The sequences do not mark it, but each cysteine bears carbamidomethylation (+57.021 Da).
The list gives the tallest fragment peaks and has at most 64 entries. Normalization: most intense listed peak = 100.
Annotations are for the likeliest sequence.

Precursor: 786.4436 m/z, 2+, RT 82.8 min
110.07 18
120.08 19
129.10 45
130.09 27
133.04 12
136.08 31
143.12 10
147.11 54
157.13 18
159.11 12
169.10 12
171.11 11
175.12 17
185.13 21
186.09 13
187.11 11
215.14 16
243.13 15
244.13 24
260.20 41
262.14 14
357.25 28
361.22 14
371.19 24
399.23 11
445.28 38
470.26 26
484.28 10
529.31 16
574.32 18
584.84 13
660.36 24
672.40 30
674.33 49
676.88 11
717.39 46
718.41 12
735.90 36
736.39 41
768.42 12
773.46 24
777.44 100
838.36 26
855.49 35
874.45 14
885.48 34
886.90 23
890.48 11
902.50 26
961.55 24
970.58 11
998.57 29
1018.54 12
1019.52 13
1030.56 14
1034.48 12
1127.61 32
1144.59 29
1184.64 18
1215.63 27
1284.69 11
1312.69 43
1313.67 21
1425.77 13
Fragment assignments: no assignments
Candidates: no peptide assigned
Precursor neutral mass: 1570.873 Da

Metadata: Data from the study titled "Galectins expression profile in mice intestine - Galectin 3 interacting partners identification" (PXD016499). Taxon: Mus musculus. Sample details: strain: C57BL/6; material: jejunum enterocytes. The proteins had been digested by trypsin. For these spectra the fragmentation method was HCD.